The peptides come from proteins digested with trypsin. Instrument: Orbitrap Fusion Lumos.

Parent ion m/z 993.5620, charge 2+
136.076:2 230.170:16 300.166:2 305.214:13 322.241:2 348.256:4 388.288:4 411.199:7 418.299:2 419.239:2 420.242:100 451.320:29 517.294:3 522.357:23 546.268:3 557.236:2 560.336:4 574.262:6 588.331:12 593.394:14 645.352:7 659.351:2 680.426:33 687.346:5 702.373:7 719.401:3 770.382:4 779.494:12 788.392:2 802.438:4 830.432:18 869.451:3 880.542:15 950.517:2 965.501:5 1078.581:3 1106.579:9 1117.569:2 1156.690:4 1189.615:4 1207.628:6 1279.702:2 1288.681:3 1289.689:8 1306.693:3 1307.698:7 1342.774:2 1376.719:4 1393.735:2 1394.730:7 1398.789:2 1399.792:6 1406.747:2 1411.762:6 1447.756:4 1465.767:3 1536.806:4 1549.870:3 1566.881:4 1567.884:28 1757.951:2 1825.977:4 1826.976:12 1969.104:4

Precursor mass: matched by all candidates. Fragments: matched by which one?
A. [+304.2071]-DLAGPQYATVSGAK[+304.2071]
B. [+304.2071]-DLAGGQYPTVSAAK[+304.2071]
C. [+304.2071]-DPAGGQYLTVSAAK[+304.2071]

[+304.2071]-DPAGGQYLTVSAAK[+304.2071] (C). Count of matched b and y ions: 4 for A, 12 for B and 19 for C.

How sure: 99%
Marked peaks: imm(Y) = 136.076; whole tag = 305.214; internal PAGGQ = 411.199; b1 = 420.242; y1 = 451.320; b2 = 517.294; y2 = 522.357; a3 = 560.336; internal PAGGQY = 574.262; b3 = 588.331; y3 = 593.394; b4 = 645.352; y4 = 680.426; b5 = 702.373; y5 = 779.494; a6 = 802.438; b6 = 830.432; y6 = 880.542; a8 = 1078.581; b8 = 1106.579; y8 = 1156.690; b9-H2O = 1189.615; b9 = 1207.628; b10-H2O = 1288.681; b10 = 1306.693; b11 = 1393.735; y11 = 1398.789; y13 = 1566.881